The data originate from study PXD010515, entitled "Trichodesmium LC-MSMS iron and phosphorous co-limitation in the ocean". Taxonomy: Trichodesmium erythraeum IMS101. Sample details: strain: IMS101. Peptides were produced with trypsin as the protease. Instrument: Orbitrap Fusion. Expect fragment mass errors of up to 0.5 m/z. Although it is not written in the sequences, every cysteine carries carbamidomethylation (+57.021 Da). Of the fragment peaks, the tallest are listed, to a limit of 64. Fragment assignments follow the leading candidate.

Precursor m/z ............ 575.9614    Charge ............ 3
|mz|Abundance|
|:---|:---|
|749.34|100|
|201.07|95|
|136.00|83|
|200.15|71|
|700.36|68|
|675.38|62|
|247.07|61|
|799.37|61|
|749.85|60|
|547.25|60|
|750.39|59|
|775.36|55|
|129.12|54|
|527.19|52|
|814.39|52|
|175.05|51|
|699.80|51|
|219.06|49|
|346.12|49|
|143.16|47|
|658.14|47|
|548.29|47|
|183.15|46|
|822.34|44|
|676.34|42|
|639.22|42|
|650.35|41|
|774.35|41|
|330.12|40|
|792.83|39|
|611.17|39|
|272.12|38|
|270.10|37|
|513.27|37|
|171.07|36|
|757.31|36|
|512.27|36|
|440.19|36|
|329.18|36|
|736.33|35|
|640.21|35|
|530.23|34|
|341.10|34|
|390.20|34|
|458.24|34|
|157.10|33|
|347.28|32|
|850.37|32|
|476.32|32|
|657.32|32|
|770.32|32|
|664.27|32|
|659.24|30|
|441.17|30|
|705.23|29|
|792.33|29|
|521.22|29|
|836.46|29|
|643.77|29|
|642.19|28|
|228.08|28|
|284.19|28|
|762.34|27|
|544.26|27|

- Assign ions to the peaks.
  {"476.32": "y4", "547.25": "y5 +A", "675.38": "y6 +Q", "774.35": "y7 +V", "749.34": "y13^2", "814.39": "y14^2 +E", "201.07": "a2", "136.00": "immonium Y"}

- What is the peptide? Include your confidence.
  VEDYKGFLVQAEEAK (almost certain)